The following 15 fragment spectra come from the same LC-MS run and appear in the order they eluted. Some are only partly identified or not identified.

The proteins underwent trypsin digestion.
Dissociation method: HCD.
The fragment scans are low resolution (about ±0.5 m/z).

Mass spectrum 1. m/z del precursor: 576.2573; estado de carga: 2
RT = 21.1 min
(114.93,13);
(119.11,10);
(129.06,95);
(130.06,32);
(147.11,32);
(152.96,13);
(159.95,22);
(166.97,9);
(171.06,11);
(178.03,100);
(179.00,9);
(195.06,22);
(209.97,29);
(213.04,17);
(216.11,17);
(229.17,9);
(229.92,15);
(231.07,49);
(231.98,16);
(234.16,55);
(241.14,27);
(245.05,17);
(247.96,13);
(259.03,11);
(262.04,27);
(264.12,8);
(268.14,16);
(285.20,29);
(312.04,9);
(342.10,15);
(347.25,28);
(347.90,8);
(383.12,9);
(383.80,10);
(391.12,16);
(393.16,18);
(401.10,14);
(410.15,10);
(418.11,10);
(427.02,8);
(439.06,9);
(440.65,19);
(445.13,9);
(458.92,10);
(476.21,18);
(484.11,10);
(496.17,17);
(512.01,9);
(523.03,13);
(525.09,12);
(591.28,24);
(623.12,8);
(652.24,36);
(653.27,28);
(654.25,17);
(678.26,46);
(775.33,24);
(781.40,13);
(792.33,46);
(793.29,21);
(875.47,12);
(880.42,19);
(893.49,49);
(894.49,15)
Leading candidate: EETNSDELSK
Estimated confidence: 99%
Competing matches: -
Peak identities:
- 129.06: y1-H2O+
- 234.16: y2+
- 231.07: a2+
- 893.49: y8+
- 678.26: y6+
- 792.33: y7+
- 147.11: y1+
- 347.25: y3+
- 241.14: b2-H2O+
- 775.33: y7-NH3+
- 591.28: y5+
- 793.29: y7+ isotope
- 476.21: y4+
- 216.11: y2-H2O+
- 894.49: y8+ isotope
- 342.10: b3-H2O+
- 259.03: b2+

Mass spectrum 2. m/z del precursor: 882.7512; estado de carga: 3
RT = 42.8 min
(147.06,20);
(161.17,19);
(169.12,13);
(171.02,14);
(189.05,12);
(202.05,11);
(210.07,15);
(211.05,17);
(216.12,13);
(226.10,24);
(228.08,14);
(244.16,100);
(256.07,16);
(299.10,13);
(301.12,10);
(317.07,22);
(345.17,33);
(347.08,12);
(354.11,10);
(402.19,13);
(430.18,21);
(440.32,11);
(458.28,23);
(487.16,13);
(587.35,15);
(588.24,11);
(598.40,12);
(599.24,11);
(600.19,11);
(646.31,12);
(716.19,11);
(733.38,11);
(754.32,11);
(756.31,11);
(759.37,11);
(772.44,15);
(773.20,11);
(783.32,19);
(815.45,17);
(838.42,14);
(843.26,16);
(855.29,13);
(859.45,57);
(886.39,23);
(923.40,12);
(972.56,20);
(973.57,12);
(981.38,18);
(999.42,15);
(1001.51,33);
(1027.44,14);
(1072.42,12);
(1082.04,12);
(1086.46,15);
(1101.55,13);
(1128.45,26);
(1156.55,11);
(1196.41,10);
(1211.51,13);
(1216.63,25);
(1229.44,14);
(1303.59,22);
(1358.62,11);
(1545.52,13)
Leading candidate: TSQLTDHSEETNSDELSK[Carbamidomethyl]ELTPK
Estimated confidence: 65%
Competing matches: TSQLTDHSEETNSDELSKE[Carbamidomethyl]LTPK (10%)
The doubt is over which residue is modified.
Peak identities (first sequence):
- 244.16: y2+
- 859.45: y7+
- 345.17: y3+
- 1128.45: b10+
- 1216.63: y10+
- 226.10: y2-H2O+
- 458.28: y4+
- 1303.59: y11+
- 317.07: b3+
- 430.18: b4+
- 972.56: y8+
- 147.06: y1+
- 783.32: b7+
- 981.38: b9-H2O+
- 815.45: y14-H2O++
- 587.35: y5+
- 999.42: b9+
- 772.44: y6+
- 171.02: b2-H2O+
- 1229.44: b11+ or y21++
- 1101.55: y9+
- 299.10: b3-H2O+
- 402.19: a4+
- 1211.51: b11-H2O+
- 1545.52: b14+
- 973.57: y8+ isotope
- 923.40: y16-H2O++
- 189.05: b2+
- 646.31: b6+
- 1156.55: y20-H2O++

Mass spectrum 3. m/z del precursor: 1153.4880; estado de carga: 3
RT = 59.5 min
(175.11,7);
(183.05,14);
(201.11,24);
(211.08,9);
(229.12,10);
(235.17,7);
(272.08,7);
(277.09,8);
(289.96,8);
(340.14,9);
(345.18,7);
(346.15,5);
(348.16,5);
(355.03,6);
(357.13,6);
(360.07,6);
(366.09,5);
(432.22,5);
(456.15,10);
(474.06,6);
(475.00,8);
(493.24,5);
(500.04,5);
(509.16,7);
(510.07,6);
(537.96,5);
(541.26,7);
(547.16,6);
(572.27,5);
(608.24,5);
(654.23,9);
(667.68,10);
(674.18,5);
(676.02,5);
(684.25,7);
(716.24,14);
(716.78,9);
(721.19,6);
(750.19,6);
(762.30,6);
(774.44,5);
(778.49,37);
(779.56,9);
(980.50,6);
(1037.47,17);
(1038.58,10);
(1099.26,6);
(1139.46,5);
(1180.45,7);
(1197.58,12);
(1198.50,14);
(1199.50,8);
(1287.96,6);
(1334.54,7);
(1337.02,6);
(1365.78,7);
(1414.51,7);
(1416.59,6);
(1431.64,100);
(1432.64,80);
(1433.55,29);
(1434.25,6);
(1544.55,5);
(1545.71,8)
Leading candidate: EVEC[Carbamidomethyl]TTYSEIC[Carbamidomethyl]TM[Oxidation]EYIPHC[Carbamidomethyl]GSDGIVYGNR at M+2
Estimated confidence: 98%
Competing matches: -
Peak identities:
- 1431.64: y13+
- 1432.64: y13+ isotope
- 778.49: y7+
- 201.11: a2+
- 1037.47: y10+
- 716.24: y13++
- 1197.58: y11+
- 667.68: y12++
- 229.12: b2+
- 1038.58: y10+ isotope
- 211.08: b2-H2O+
- 340.14: b3-H2O+
- 779.56: y7+ isotope
- 509.16: y4+
- 1180.45: y11-NH3+
- 1334.54: y12+
- 175.11: y1+
- 272.08: y2-NH3+
- 980.50: y9+
- 608.24: y5+

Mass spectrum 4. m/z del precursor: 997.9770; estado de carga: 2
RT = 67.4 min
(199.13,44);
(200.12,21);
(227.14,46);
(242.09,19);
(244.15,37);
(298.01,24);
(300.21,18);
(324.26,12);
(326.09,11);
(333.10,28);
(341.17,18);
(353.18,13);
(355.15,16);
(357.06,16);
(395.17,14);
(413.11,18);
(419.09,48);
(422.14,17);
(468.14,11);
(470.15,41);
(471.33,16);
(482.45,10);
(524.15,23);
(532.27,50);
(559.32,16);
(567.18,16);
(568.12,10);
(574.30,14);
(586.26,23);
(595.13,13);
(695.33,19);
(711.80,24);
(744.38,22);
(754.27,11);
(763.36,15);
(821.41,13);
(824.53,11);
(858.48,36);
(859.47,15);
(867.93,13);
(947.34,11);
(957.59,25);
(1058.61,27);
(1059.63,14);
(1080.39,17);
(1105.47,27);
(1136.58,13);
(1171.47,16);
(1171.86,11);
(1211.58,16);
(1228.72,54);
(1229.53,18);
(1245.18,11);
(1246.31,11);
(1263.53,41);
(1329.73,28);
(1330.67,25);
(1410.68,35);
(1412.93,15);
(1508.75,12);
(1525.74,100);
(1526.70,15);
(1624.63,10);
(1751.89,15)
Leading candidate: ELQVDFGTGTGEGGDIPFR
Estimated confidence: 90%
Competing matches: -
Peak identities:
- 1525.74: y15+
- 532.27: y4+
- 419.09: y3+
- 1263.53: y13+
- 470.15: b4+
- 1410.68: y14+
- 1105.47: y11+ or b11+
- 744.38: y7-NH3+
- 567.18: b5-H2O+
- 471.33: b4+ isotope
- 763.36: y15++
- 1526.70: y15+ isotope
- 353.18: b3-H2O+
- 947.34: y9+ or b9+
- 1624.63: y16+

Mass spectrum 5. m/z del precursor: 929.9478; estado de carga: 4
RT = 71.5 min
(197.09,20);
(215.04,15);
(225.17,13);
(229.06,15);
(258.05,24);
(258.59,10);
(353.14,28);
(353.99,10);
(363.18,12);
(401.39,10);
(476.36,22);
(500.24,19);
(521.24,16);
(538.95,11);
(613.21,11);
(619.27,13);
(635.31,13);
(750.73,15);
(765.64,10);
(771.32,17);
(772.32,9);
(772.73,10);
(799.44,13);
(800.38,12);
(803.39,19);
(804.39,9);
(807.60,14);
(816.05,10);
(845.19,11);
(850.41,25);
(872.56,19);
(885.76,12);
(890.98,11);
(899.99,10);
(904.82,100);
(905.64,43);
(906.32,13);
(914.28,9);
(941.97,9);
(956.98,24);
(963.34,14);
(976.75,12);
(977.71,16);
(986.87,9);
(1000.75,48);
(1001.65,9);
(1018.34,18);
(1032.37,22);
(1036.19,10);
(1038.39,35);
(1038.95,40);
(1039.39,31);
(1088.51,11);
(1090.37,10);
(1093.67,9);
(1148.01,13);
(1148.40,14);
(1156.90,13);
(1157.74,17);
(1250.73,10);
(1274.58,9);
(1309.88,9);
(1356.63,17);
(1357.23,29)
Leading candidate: no peptide assigned

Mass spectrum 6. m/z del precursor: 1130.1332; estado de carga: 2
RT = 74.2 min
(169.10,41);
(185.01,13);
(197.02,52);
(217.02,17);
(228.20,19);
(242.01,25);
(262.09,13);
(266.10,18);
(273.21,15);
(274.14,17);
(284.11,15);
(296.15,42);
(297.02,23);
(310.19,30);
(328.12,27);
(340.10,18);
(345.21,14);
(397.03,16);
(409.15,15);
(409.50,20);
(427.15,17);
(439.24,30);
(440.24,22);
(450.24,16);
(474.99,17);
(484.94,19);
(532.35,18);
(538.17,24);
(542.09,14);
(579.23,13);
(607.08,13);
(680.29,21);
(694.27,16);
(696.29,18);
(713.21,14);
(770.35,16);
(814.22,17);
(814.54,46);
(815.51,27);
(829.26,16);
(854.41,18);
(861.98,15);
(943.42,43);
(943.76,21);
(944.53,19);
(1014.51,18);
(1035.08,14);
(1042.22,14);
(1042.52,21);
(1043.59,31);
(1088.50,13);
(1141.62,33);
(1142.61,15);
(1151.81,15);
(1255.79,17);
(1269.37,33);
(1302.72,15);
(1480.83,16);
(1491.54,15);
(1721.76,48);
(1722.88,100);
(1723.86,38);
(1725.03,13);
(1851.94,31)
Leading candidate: VPVIEPSGPELVVEPGTAVTLR
Estimated confidence: 90%
Competing matches: -
Peak identities:
- 197.02: b2+
- 1721.76: y17+
- 814.54: y8+
- 943.42: y9+
- 296.15: b3+
- 169.10: a2+
- 1141.62: y11+
- 815.51: y8+ isotope
- 538.17: b5+
- 1042.52: y10+
- 694.27: a7+
- 1480.83: y14+
- 409.15: b4+
- 1142.61: y11+ isotope

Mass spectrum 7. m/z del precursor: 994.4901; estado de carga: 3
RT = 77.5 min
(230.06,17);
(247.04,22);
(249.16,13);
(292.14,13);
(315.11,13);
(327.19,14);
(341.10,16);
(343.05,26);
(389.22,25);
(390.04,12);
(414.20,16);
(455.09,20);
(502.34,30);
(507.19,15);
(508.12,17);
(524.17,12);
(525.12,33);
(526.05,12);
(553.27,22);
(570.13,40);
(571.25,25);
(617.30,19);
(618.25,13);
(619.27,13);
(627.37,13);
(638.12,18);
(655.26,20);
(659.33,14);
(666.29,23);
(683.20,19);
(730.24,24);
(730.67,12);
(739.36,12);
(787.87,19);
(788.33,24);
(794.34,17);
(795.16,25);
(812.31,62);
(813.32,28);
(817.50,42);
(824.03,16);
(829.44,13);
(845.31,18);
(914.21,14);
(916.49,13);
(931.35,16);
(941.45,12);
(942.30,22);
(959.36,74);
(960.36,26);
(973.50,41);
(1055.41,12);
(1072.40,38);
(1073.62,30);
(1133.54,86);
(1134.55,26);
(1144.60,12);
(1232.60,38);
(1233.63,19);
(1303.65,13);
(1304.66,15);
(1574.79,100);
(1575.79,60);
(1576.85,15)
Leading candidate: [Carbamidomethyl]-GPDQDIEFIYTAPSSAVC[Carbamidomethyl]GVSLDIGGKK
Estimated confidence: 50%
Competing matches: GPD[Carbamidomethyl]QDIEFIYTAPSSAVC[Carbamidomethyl]GVSLDIGGKK (15%)
The doubt is over which residue is modified.
Peak identities (first sequence):
- 1574.79: y16+
- 1133.54: y11+
- 959.36: b8+
- 812.31: b7+
- 1575.79: y16+ isotope
- 817.50: y8+
- 973.50: y10+
- 570.13: b5+
- 1072.40: b9+
- 1232.60: y12+
- 502.34: y5+
- 813.32: b7+ isotope
- 960.36: b8+ isotope
- 1134.55: y11+ isotope
- 389.22: y4+
- 788.33: y16++
- 666.29: b6-NH3+
- 942.30: b8-NH3+
- 655.26: a6+
- 455.09: b4+
- 617.30: y6+
- 683.20: b6+
- 1233.63: y12+ isotope
- 794.34: b7-H2O+
- 931.35: a8+
- 327.19: b3+
- 1303.65: y13+
- 916.49: y9+
- 315.11: y3-NH3+
- 1055.41: b9-NH3+
- 739.36: y15++

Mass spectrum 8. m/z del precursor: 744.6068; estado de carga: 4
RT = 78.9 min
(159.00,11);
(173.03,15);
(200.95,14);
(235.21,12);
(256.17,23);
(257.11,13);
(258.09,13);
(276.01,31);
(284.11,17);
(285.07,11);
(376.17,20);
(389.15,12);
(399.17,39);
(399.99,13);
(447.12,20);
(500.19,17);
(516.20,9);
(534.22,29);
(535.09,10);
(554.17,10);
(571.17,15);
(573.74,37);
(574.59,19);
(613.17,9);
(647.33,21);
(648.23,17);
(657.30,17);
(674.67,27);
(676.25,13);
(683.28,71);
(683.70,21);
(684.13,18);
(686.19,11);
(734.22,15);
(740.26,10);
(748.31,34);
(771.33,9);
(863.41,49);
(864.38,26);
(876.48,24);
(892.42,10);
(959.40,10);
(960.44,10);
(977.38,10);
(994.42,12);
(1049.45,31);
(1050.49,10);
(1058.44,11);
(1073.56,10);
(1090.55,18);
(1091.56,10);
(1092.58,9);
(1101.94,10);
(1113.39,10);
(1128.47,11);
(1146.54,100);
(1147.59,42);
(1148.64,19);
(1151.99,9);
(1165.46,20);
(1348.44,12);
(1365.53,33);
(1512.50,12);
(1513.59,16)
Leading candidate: AEGNGNMH[Carbamidomethyl]ITLC[Carbamidomethyl]DFIVPWDTLSATQK
Estimated confidence: 20%
Competing matches: [Carbamidomethyl]-AEGNGNMHITLC[Carbamidomethyl]DFIVPWDTLSATQK (5%); AEGNGNM[Carbamidomethyl]HITLC[Carbamidomethyl]DFIVPWDTLSATQK (5%)
The doubt is over which residue is modified.
Peak identities (first sequence):
- 1146.54: y10+
- 863.41: y8+
- 1147.59: y10+ isotope
- 573.74: y10++
- 748.31: y7+
- 1049.45: y9+
- 534.22: y5+
- 864.38: y8+ isotope
- 647.33: y6+
- 447.12: y4+
- 1165.46: b20++
- 376.17: y3+
- 173.03: a2+
- 200.95: b2+
- 258.09: b3+
- 159.00: immonium W
- 535.09: y5+ isotope
- 1050.49: y9+ isotope
- 740.26: precursor-H2O++++
- 1151.99: y19++
- 516.20: y5-H2O+

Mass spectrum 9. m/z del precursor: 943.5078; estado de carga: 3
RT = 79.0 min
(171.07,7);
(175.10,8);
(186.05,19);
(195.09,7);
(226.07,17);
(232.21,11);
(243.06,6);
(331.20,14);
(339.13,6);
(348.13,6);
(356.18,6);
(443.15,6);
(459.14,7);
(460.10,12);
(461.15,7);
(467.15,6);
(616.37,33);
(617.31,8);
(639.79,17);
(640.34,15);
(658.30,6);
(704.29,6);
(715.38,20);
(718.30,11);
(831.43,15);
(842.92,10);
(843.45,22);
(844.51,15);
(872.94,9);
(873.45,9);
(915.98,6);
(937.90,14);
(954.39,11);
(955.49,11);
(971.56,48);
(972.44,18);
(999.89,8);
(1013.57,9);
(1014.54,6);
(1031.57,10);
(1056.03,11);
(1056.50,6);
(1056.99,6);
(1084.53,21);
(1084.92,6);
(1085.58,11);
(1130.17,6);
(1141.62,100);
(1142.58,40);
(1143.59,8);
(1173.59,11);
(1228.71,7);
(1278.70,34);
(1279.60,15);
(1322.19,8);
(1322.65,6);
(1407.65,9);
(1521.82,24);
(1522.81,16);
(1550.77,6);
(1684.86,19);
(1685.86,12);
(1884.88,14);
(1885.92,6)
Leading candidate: [Carbamidomethyl]-KGIQSFLLSIYNEHGIQQVGVEVGR
Estimated confidence: 70%
Competing matches: -
Peak identities:
- 1141.62: y11+
- 971.56: y9+
- 1142.58: y11+ isotope
- 1278.70: y12+
- 616.37: y6+
- 1521.82: y14+
- 843.45: y8+
- 1084.53: y10+
- 715.38: y7+
- 186.05: b1+
- 1684.86: y15+
- 972.44: y9+ isotope
- 639.79: y12++
- 226.07: b2-NH3+
- 1522.81: y14+ isotope
- 831.43: b7+
- 1279.60: y12+ isotope
- 331.20: y3+
- 1884.88: y17+
- 1685.86: y15+ isotope
- 460.10: y4+
- 1173.59: y21++
- 232.21: y2+
- 954.39: y9-NH3+
- 1056.03: y19++
- 718.30: b6+
- 842.92: y15++
- 1031.57: b9+
- 1013.57: b9-H2O+
- 873.45: b15++
- 1407.65: y13+
- 617.31: y6+ isotope
- 999.89: y18++
- 1322.19: y24++
- 175.10: y1+
- 1885.92: y17+ isotope
- 339.13: b3-NH3+
- 356.18: b3+
- 467.15: b4-NH3+
- 243.06: b2+
- 443.15: y4-NH3+
- 1550.77: b13+

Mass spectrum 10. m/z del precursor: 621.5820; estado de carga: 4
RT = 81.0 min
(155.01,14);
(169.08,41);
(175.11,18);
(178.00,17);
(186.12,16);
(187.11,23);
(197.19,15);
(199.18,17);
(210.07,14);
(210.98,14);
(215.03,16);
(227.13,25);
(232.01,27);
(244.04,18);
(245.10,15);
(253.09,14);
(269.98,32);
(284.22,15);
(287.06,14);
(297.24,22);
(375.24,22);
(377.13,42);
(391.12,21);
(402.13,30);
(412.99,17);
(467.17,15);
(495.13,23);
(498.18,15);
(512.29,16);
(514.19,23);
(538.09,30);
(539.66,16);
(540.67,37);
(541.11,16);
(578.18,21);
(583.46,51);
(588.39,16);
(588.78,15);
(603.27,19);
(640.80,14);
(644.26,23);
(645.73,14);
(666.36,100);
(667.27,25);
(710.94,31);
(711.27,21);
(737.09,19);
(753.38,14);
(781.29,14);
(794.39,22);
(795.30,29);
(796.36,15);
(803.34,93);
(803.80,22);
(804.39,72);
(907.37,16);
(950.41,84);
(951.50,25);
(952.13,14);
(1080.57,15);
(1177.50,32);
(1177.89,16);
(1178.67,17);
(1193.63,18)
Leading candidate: [Carbamidomethyl]-TKLEDHLEGIINIFHQYSIR
Estimated confidence: 40%
Competing matches: TK[Carbamidomethyl]LEDHLEGIINIFHQYSIR (25%)
The doubt is over which residue is modified.
Peak identities (first sequence):
- 666.36: y5+
- 803.34: y6+
- 950.41: y7+
- 540.67: b9++
- 1177.50: y9+
- 710.94: b12++
- 538.09: y4+
- 402.13: y6++
- 795.30: y13++
- 667.27: y5+ isotope
- 951.50: y7+ isotope
- 644.26: b5+
- 375.24: y3+
- 391.12: b6++
- 175.11: y1+
- 1193.63: b10+
- 588.39: b10-H2O++
- 1080.57: b9+
- 645.73: y10++
- 781.29: b6+
- 287.06: b2+

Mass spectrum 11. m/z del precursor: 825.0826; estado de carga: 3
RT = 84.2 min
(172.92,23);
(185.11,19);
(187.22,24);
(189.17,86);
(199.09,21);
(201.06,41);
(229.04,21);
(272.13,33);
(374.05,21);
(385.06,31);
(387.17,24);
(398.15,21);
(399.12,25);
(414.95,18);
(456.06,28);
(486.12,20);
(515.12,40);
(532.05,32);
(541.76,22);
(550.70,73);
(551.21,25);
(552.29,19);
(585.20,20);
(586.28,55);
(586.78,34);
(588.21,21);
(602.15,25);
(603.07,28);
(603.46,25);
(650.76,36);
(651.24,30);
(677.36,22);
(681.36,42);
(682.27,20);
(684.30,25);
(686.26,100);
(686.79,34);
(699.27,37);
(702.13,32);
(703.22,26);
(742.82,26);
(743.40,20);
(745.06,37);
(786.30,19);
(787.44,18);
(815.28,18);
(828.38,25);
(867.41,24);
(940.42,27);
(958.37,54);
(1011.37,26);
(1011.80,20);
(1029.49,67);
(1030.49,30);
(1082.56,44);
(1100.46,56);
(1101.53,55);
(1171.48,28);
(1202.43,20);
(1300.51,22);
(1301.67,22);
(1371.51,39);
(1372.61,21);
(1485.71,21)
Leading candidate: TGPAASTLSDGAAAEALVESSEVAVIG
Estimated confidence: 90%
Competing matches: -
Peak identities:
- 686.26: b16++
- 189.17: y2+
- 550.70: b13++
- 1029.49: b12+
- 1100.46: b13+
- 958.37: b11+
- 681.36: b8-H2O+
- 1371.51: b16+
- 699.27: b8+
- 650.76: b15++
- 586.78: b14++
- 1030.49: b12+ isotope
- 1171.48: b14+
- 940.42: b11-H2O+
- 1011.37: b12-H2O+
- 742.82: b17++
- 1300.51: b15+
- 541.76: b13-H2O++
- 1301.67: b15+ isotope
- 677.36: b16-H2O++
- 398.15: b5+
- 1372.61: b16+ isotope
- 682.27: b8-H2O+ isotope
- 786.30: b9+

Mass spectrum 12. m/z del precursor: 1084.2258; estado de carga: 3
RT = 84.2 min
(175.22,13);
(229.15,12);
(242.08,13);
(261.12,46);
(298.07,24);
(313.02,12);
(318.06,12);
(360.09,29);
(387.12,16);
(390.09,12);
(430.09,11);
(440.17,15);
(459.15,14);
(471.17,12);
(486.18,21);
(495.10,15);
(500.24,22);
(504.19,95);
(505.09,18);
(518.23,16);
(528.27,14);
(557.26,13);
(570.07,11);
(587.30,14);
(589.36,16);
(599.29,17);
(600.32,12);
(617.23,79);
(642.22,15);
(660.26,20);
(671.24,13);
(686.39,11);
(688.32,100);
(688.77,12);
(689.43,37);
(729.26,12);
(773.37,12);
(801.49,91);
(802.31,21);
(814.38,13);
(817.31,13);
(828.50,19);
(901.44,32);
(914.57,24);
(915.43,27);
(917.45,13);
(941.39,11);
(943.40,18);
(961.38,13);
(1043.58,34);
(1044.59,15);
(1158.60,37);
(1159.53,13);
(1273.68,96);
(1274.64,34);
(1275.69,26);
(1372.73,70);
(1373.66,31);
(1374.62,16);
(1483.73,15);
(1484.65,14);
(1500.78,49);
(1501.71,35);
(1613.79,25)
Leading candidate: IFVASIEAGSPAEFSQLQVDDEIIAINNTR at M+3
Estimated confidence: 98%
Competing matches: -
Peak identities:
- 688.32: y6+
- 1273.68: y11+
- 504.19: y4+
- 801.49: y7+
- 617.23: y5+
- 1372.73: y12+
- 1500.78: y13+
- 261.12: b2+
- 1158.60: y10+
- 1501.71: y13+ isotope
- 1274.64: y11+ isotope
- 1043.58: y9+
- 1373.66: y12+ isotope
- 360.09: b3+
- 915.43: y16++
- 1613.79: y14+
- 914.57: y8+
- 500.24: b5-H2O+
- 802.31: y7+ isotope
- 486.18: y4-H2O+
- 505.09: y4+ isotope
- 599.29: y5-H2O+
- 518.23: b5+
- 1044.59: y9+ isotope
- 1483.73: y13-NH3+
- 1484.65: y13-NH3+ isotope
- 175.22: y1+
- 671.24: y6-NH3+
- 1159.53: y10+ isotope
- 390.09: y3+

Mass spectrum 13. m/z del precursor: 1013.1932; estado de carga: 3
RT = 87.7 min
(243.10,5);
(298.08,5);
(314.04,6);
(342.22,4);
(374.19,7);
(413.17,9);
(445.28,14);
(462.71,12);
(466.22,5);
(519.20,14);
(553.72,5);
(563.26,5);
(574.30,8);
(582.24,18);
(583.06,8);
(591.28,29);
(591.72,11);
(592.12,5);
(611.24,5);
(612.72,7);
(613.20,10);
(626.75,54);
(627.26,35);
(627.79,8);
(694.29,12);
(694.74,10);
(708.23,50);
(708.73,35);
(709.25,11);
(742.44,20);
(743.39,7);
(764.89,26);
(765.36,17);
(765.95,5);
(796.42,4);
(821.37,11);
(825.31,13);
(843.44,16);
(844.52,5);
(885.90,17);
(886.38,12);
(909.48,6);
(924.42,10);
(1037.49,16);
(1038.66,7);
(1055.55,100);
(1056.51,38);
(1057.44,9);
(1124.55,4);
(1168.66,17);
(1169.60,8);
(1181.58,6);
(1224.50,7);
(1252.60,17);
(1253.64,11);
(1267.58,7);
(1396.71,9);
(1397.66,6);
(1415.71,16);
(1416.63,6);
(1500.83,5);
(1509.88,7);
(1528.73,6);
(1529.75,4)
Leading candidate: H[Carbamidomethyl]RDFPDVLSGAYIIEVIPDTPAEAGGLK
Estimated confidence: 30%
Competing matches: [Carbamidomethyl]-HRDFPDVLSGAYIIEVIPDTPAEAGGLK (25%); [Carbamidomethyl]-HRDFPDVISGAYIIEVIPDTPAEAGGLK (10%); HRD[Carbamidomethyl]FPDVLSGAYIIEVIPDTPAEAGGLK (5%)
Peak identities (first sequence):
- 1055.55: y11+
- 626.75: b11++
- 708.23: b12++
- 1056.51: y11+ isotope
- 591.28: b10++ or b15+++
- 764.89: b13++
- 742.44: y8+
- 1252.60: b11+
- 885.90: b15++
- 1168.66: y12+
- 843.44: y9+
- 1037.49: b8+
- 1415.71: b12+
- 445.28: y5+
- 519.20: b8++
- 825.31: b6+
- 694.29: b18+++
- 462.71: b7++
- 1253.64: b11+ isotope
- 821.37: b14++
- 924.42: b7+
- 613.20: b4+
- 413.17: b6++
- 1396.71: y14+
- 1169.60: y12+ isotope
- 574.30: y6+
- 374.19: y4+
- 1038.66: b8+ isotope
- 1267.58: y13+
- 1509.88: y15+
- 743.39: y8+ isotope
- 1528.73: b13+
- 1416.63: b12+ isotope
- 1181.58: b10+
- 844.52: y9+ isotope
- 1500.83: a13+
- 466.22: b3+
- 243.10: y2-NH3+
- 1124.55: b9+
- 1529.75: b13+ isotope

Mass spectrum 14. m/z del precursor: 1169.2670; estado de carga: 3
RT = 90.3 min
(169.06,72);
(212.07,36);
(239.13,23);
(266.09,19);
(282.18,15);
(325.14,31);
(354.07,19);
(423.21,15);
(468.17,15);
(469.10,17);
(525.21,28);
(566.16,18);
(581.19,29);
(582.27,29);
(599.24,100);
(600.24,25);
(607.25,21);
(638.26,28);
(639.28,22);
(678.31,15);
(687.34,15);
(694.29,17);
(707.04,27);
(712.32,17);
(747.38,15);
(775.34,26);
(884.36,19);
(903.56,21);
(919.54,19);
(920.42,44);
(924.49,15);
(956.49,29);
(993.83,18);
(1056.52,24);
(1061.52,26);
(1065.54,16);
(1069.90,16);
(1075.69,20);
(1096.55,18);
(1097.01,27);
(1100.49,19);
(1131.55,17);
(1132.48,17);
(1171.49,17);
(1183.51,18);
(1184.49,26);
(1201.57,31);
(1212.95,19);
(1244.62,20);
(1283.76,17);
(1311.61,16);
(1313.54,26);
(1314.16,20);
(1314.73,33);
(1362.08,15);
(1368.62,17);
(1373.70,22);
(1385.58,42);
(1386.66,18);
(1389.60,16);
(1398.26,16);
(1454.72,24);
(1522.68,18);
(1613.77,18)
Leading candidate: APLPNLEALHQVEIELSEHALTTDTAIHTDNL
Estimated confidence: 99%
Competing matches: -
Peak identities:
- 599.24: y5+
- 169.06: b2+
- 1385.58: y13+
- 1314.73: y12+
- 1201.57: y11+
- 582.27: y5-NH3+
- 581.19: y5-H2O+
- 1097.01: b20++
- 707.04: b13++
- 1184.49: y11-NH3+ or b11+
- 1061.52: b19++
- 600.24: y5+ isotope
- 1056.52: b10+
- 1454.72: b27++
- 1075.69: y29+++
- 919.54: b9+
- 884.36: y8+ or b16++
- 1100.49: y10+
- 1522.68: y14+
- 1183.51: y11-H2O+
- 1386.66: y13+ isotope
- 694.29: y6-H2O+
- 712.32: y6+
- 1368.62: y13-NH3+
- 1283.76: b12+
- 1311.61: b24++
- 924.49: y25+++
- 1362.08: b25++
- 282.18: b3+

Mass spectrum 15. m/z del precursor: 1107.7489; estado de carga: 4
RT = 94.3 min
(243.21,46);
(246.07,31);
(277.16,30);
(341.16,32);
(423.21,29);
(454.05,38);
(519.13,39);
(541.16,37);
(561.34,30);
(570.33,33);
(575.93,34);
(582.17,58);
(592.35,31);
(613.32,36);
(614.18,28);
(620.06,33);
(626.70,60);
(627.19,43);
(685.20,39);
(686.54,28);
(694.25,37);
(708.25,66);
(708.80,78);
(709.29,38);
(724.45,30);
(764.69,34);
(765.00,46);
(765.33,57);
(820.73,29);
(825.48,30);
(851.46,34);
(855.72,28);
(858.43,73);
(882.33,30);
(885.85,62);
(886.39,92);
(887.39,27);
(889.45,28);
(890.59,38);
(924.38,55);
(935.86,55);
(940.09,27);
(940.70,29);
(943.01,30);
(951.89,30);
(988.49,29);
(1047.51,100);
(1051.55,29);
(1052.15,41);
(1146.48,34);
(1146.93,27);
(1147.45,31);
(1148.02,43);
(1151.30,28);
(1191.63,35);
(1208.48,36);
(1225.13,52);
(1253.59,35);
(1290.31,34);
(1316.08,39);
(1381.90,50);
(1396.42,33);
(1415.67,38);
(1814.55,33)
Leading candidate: NSYGNC[Carbamidomethyl]FLVC[Carbamidomethyl]GILYAVDTYNQQEGHVAYAFDTHTGTDAR
Estimated confidence: 60%
Competing matches: -
Peak identities:
- 858.43: y8+
- 924.38: y17++
- 519.13: y5+
- 1191.63: y11+
- 620.06: y6+
- 246.07: y2+
- 825.48: b7-H2O+
- 988.49: y18++